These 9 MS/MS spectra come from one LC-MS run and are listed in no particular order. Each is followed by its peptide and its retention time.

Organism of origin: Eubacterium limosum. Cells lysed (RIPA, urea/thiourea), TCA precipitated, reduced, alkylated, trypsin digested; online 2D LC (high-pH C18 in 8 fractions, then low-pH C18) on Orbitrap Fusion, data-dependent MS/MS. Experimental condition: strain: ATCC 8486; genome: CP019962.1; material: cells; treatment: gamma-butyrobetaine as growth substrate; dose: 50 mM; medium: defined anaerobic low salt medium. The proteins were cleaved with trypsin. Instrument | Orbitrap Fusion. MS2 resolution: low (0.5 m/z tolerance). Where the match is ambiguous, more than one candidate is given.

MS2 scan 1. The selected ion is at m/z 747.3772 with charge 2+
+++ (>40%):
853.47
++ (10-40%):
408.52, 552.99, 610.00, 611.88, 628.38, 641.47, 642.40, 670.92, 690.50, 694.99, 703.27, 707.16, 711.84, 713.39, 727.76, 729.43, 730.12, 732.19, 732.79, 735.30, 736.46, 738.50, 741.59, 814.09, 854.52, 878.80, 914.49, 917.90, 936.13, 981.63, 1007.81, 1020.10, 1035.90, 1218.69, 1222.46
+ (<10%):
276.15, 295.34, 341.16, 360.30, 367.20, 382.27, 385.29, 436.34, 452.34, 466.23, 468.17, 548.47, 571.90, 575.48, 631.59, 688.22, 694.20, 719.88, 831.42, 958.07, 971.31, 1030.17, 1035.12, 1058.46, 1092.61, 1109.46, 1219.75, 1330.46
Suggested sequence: ASIIQKPDSYDEK
Certainty: 99%
Identified fragments: y2 276.15, b4-H2O 367.20, b4 385.29, b11++ 610.00, y10++ 611.88, b6 or y5 641.47, y12++ 711.84, y7 853.47, y7 iso1 854.52, y8 981.63, y9-NH3 1092.61, y9 1109.46, b11 1218.69, b11 iso1 1219.75, y10 1222.46
tR = 22.4 min

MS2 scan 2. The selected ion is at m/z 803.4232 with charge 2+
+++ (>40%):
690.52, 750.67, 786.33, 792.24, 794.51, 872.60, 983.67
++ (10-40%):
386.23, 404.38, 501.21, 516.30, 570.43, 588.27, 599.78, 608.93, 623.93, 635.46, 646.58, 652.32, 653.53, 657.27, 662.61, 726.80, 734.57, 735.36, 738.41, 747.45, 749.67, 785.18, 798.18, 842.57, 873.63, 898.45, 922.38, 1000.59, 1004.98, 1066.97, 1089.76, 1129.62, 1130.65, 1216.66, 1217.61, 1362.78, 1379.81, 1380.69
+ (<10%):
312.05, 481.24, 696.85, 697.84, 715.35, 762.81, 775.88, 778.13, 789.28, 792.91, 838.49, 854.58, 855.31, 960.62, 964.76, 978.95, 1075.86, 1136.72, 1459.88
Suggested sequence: LLYSEQPEEIKEK
Certainty: 99%
Identified fragments: y3 404.38, y8++ 501.21, b5-H2O 588.27, y10++ 608.93, y5 646.58, y11++ 690.52, b6 734.57, prec-H2O++ 794.51, y7-H2O 854.58, y7 872.60, y7 iso1 873.63, b8 960.62, y8 1000.59, b9 1089.76, y9 1129.62, y10 1216.66, y10 iso1 1217.61, y11-NH3 1362.78, y11 1379.81, y11 iso1 1380.69, b12 1459.88
tR = 24.2 min

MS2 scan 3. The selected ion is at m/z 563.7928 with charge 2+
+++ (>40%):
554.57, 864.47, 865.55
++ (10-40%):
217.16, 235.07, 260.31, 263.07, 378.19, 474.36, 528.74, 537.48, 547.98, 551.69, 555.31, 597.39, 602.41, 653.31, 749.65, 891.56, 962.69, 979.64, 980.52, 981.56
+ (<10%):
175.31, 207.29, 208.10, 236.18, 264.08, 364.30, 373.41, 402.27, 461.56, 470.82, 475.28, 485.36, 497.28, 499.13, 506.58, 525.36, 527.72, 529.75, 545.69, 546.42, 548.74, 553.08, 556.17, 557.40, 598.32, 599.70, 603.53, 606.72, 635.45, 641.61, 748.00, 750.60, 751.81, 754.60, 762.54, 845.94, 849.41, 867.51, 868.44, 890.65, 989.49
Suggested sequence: FDDFQTLLK
Certainty: 99%
Identified fragments: a2 235.07, y2 260.31, b2 263.07, y3 373.41, b3 378.19, y4 474.36, y4 iso1 475.28, a4 497.28, b4 525.36, prec-H2O++ 554.57, y5 602.41, y5 iso1 603.53, b5-H2O 635.45, b5 653.31, y6 749.65, y6 iso1 750.60, b7-H2O 849.41, y7 864.47, y7 iso1 865.55, b7 867.51, y8 979.64, b8 980.52, b8 iso1 981.56
tR = 32.0 min

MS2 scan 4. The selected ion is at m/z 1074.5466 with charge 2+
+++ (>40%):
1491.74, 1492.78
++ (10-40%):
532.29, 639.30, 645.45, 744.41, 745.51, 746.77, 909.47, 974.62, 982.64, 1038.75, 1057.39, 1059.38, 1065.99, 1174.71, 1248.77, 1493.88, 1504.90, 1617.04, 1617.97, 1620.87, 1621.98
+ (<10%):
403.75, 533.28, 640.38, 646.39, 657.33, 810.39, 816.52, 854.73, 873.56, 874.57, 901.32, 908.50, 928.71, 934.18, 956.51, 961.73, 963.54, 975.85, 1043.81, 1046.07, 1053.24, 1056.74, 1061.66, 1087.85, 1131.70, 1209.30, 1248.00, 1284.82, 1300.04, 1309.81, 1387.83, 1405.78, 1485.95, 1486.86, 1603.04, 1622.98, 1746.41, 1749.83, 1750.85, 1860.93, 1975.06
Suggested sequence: IALTEEPFC[+57.0215]LTEVIEDIR
Certainty: 99%
Identified fragments: y4 532.29, b6-H2O 639.30, b6-H2O iso1 640.38, y5 645.45, y5 iso1 646.39, b6 657.33, y6 744.41, y12++ 746.77, y7 873.56, b8 901.32, y8-H2O 956.51, y8 974.62, y16++ 982.64, b9 1061.66, y9 1087.85, b10 1174.71, b13-H2O 1485.95, y12 1491.74, y12 iso1 1492.78, y13-H2O 1603.04, b14 1617.04, b14 iso1 1617.97, y13 1620.87, y14 1749.83, b16 1860.93
tR = 40.2 min

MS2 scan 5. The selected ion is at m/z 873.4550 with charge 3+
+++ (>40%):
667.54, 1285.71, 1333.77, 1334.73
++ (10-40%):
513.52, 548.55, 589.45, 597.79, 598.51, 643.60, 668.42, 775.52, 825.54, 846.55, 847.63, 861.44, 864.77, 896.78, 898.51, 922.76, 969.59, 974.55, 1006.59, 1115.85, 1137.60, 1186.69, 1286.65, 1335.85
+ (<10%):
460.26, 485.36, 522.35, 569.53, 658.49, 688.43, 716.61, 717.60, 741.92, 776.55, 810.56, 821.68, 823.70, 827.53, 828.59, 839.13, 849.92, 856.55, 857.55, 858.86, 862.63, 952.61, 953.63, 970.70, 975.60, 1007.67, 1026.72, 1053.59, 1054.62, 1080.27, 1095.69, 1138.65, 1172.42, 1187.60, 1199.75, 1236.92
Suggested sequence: QSLAISNIAAGC[+57.0215]VPVYQASVEAIEK
Certainty: 98%
Identified fragments: y4 460.26, b5 513.52, y10++ 569.53, y5 589.45, b13++ 643.60, y12-H2O++ 658.49, y12++ 667.54, y6 688.43, y7 775.52, y7 iso1 776.55, b8-NH3 810.56, y15++ 825.54, b8 827.53, y8 846.55, y17++ 896.78, b9 898.51, b18++ 922.76, b10-NH3 952.61, b10 969.59, b10 iso1 970.70, y9 974.55, y9 iso1 975.60, b20-H2O++ 1006.59, b11 1026.72, y20++ 1053.59, b21++ 1080.27, b22++ 1115.85, y10 1137.60, y10 iso1 1138.65, b23++ 1172.42, b12 1186.69, b12 iso1 1187.60, b13 1285.71, b13 iso1 1286.65, y12 1333.77, y12 iso1 1334.73
tR = 35.2 min

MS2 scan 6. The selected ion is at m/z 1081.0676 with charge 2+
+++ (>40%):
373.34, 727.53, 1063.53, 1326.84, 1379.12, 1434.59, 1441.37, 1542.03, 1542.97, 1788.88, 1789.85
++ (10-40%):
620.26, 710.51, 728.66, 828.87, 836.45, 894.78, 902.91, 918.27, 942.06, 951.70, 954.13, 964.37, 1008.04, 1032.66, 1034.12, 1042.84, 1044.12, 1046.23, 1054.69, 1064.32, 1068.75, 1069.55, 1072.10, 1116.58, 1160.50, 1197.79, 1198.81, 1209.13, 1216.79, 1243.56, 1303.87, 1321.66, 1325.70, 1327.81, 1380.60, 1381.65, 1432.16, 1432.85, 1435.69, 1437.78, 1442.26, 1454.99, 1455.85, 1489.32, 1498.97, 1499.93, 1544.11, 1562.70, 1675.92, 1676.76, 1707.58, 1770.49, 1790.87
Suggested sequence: DFEDLSEQEDLIQLILLK
Certainty: 99%
Identified fragments: y3 373.34, b5 620.26, y6-NH3 710.51, y6 727.53, y6 iso1 728.66, b7 836.45, b8 964.37, y9 1068.75, prec-H2O++ 1072.10, y10 1197.79, y10 iso1 1198.81, b11 1321.66, y11 1325.70, b12 1434.59, b12 iso1 1435.69, y12-NH3 1437.78, y12 1454.99, y12 iso1 1455.85, y13 1542.03, y13 iso1 1542.97, b13 1562.70, b14 1675.92, b14 iso1 1676.76, b15 1788.88, b15 iso1 1789.85
tR = 42.2 min

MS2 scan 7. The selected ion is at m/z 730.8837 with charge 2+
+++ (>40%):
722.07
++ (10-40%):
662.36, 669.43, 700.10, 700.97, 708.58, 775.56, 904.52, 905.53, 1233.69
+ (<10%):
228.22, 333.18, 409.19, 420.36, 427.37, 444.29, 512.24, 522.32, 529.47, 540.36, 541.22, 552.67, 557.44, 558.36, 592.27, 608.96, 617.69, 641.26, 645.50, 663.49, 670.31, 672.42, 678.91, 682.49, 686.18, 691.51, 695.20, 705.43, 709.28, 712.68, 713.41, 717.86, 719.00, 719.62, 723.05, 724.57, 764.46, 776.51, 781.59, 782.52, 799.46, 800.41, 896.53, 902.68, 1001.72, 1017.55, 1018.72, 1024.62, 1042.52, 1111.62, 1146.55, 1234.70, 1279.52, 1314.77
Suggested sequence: QVSEIEINQSSVK
Certainty: 99%
Identified fragments: y3 333.18, y4 420.36, b4 444.29, b5-NH3 540.36, b5-NH3 iso1 541.22, b5 557.44, y6 662.36, y6 iso1 663.49, b6-NH3 669.43, b6-NH3 iso1 670.31, prec-H2O++ 722.07, y7 775.56, y7 iso1 776.51, b7-NH3 782.52, b7 799.46, b7 iso1 800.41, b8-NH3 896.53, y8 904.52, y8 iso1 905.53, y9 1017.55, y9 iso1 1018.72, b9-NH3 1024.62, b10-NH3 1111.62, y10 1146.55, y11 1233.69, y11 iso1 1234.70
tR = 24.8 min

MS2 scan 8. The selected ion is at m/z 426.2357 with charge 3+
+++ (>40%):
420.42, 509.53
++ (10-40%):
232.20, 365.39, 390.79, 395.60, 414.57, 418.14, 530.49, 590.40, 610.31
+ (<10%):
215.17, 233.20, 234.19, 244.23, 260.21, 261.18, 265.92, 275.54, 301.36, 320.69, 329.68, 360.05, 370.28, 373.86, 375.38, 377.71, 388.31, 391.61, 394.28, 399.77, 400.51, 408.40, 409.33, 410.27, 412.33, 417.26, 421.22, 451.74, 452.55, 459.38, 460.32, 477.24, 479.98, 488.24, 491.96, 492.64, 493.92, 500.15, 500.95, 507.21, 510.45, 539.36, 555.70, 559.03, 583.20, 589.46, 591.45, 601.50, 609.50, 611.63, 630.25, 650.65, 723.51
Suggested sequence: C[+57.0215]VDISTAAALKK
Certainty: 99%
Identified fragments: a2 232.20, b2 260.21, b7-H2O++ 365.39, y3 388.31, y8++ 395.60, prec-H2O+++ 420.42, y9++ 451.74, y4 459.38, b4 488.24, y10++ 509.53, y5 530.49, y11++ 559.03, y6 601.50
tR = 23.8 min

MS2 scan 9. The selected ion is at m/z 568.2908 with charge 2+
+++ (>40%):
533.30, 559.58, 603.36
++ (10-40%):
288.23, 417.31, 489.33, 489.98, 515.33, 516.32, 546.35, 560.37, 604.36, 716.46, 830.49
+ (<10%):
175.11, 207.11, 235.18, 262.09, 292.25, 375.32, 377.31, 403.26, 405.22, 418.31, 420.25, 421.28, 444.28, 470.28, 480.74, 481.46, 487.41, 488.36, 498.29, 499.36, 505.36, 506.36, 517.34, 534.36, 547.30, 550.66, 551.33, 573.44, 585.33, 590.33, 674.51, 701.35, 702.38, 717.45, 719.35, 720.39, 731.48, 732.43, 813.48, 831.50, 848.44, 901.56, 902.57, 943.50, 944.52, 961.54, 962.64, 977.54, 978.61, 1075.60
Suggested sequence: ASFNLGEELR
Certainty: 99%
Identified fragments: y1 175.11, y2 or b3-H2O 288.23, b4-NH3 403.26, y3 417.31, y3 iso1 418.31, b4 420.25, b4 iso1 421.28, y8++ 489.33, a5 505.36, b5-H2O 515.33, b5-NH3 516.32, b5-NH3 iso1 517.34, b5 533.30, b5 iso1 534.36, y4 546.35, y4 iso1 547.30, prec-H2O++ 559.58, y5-H2O 585.33, b6 590.33, y5 603.36, y5 iso1 604.36, b7-NH3 702.38, y6 716.46, y6 iso1 717.45, b7 719.35, b7 iso1 720.39, y7 830.49, y7 iso1 831.50, b8 848.44, b9-NH3 944.52, b9 961.54, b9 iso1 962.64, y8 977.54, y8 iso1 978.61
tR = 29.2 min